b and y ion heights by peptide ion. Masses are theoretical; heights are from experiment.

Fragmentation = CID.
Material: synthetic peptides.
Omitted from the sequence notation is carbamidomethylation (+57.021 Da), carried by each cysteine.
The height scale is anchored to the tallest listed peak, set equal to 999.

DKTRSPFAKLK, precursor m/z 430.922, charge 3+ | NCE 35
130.602,122 <y(2)^2>
147.113,143 <y(1)>
173.092,41 <b(3)^2>
230.168,41 <y(4)^2>
244.129,143 <b(2)>
251.143,41 <b(4)^2>
260.197,102 <y(2)>
294.659,61 <b(5)^2>
303.702,82 <y(5)^2>
343.185,204 <b(6)^2>
345.177,102 <b(3)>
352.229,183 <y(6)^2>
388.292,224 <y(3)>
395.745,326 <y(7)^2>
416.719,448 <b(7)^2>
452.238,61 <b(8)^2>
459.329,143 <y(4)>
473.795,143 <y(8)^2>
501.278,82 <b(4)>
516.285,448 <b(9)^2>
524.319,999 <y(9)^2>
572.827,509 <b(10)^2>
588.310,143 <b(5)>
606.397,82 <y(5)>
685.363,41 <b(6)>
703.450,61 <y(6)>
903.468,41 <b(8)>

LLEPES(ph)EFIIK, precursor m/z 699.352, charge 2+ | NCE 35
227.175,220 <b(2)>
260.197,80 <y(2)>
325.200,30 <y(5)^2>
356.218,300 <b(3)>
373.281,40 <y(3)>
473.220,80 <y(7)^2>
520.349,190 <y(4)>
521.746,420 <y(8)^2>
582.313,40 <b(5)>
586.268,330 <y(9)^2>
642.810,370 <y(10)^2>
649.392,779 <y(5)>
749.312,30 <b(6)>
816.390,50 <y(6)>
878.354,10 <b(7)>
945.433,90 <y(7)>
1025.423,30 <b(8)>
1042.486,999 <y(8)>
1138.507,40 <b(9)>
1171.528,100 <y(9)>
1251.591,70 <b(10)>

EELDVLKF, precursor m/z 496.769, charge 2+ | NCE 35
166.086,506 <y(1)>
259.092,55 <b(2)>
294.181,999 <y(2)>
367.726,150 <y(6)^2>
372.177,14 <b(3)>
407.265,944 <y(3)>
414.229,41 <b(7)^2>
487.203,55 <b(4)>
506.334,410 <y(4)>
586.272,41 <b(5)>
621.361,301 <y(5)>
699.356,110 <b(6)>
734.445,178 <y(6)>
827.451,164 <b(7)>

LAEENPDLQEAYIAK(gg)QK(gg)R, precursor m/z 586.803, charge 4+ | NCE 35
175.119,10 <y(1)>
185.128,40 <b(2)>
273.161,10 <y(3)^2>
314.171,40 <b(3)>
324.530,20 <y(6)^3>
394.230,70 <y(4)^2>
402.563,20 <y(8)^3>
417.257,50 <y(2)>
429.749,70 <y(5)^2>
443.214,80 <b(4)>
445.577,40 <y(9)^3>
486.291,140 <y(6)^2>
488.264,130 <y(10)^3>
525.958,190 <y(11)^3>
545.315,80 <y(3)>
557.257,350 <b(5)>
564.301,110 <y(12)^3>
567.823,629 <y(7)^2>
596.651,350 <y(13)^3>
603.341,490 <y(8)^2>
634.666,70 <y(14)^3>
654.309,50 <b(6)>
667.862,999 <y(9)^2>
720.694,270 <y(16)^3>
724.031,120 <b(17)^3>
731.892,669 <y(10)^2>
744.373,120 <y(17)^3>
769.336,280 <b(7)>
787.453,40 <y(4)>
788.434,390 <y(11)^2>
845.947,150 <y(12)^2>
858.490,20 <y(5)>
882.420,70 <b(8)>
894.474,70 <y(13)^2>
951.495,40 <y(14)^2>
971.574,10 <y(6)>
1010.479,20 <b(9)>

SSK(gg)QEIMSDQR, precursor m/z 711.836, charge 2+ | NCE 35
303.178,619 <y(2)>
394.201,20 <b(6)^2>
417.209,180 <b(3)>
418.204,210 <y(3)>
439.705,30 <y(7)^2>
503.735,10 <y(8)^2>
505.237,549 <y(4)>
545.268,110 <b(4)>
560.751,50 <b(9)^2>
624.804,689 <y(9)^2>
636.277,999 <y(5)>
668.320,130 <y(10)^2>
674.310,280 <b(5)>
749.361,460 <y(6)>
787.394,400 <b(6)>
878.404,519 <y(7)>
918.435,380 <b(7)>
1005.467,100 <b(8)>
1006.462,470 <y(8)>
1120.494,350 <b(9)>
1248.600,60 <y(9)>